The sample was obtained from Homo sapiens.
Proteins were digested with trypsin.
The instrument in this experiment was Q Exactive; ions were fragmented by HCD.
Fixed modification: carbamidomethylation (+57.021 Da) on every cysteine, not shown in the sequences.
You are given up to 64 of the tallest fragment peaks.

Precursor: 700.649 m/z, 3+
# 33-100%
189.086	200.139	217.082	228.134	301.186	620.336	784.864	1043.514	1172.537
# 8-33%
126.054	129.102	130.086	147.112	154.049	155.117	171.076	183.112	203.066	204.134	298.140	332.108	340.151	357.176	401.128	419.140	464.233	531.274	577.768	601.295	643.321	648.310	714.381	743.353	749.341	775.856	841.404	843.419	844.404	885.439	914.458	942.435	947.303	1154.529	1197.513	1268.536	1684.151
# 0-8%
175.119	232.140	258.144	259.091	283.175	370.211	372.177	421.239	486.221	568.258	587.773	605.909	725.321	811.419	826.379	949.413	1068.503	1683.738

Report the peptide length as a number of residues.
A total of 21 residues.

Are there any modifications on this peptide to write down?
Negative.

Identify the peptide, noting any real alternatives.
SEDSIAGSGVEHSTPDTEPGK 99%

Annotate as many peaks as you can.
{"y1-H2O": 129.102, "y1-NH3": 130.086, "y1": 147.112, "a2": 189.086, "y2": 204.134, "b2": 217.082, "y3-H2O": 283.175, "y3": 301.186, "b3": 332.108, "b4-H2O": 401.128, "b4": 419.140, "y5": 531.274, "y7": 743.353, "y15^2+": 749.341, "y16-H2O^2+": 775.856, "y16^2+": 784.864, "y17^2+": 841.404, "y8": 844.404, "y19^2+": 942.435, "y10": 1068.503}

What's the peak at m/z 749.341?
The peak at m/z 749.341 is y15^2+: the last 15 residues (GSGVEHSTPDTEPGK), charge 2+.

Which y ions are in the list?
y1, y2, y3, y5, y7, y8, y10, y15, y16, y17 and y19.

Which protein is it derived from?
A-kinase anchor protein 12 (AKAP12, Q02952), residues 780 to 800.

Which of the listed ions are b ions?
b2, b3 and b4.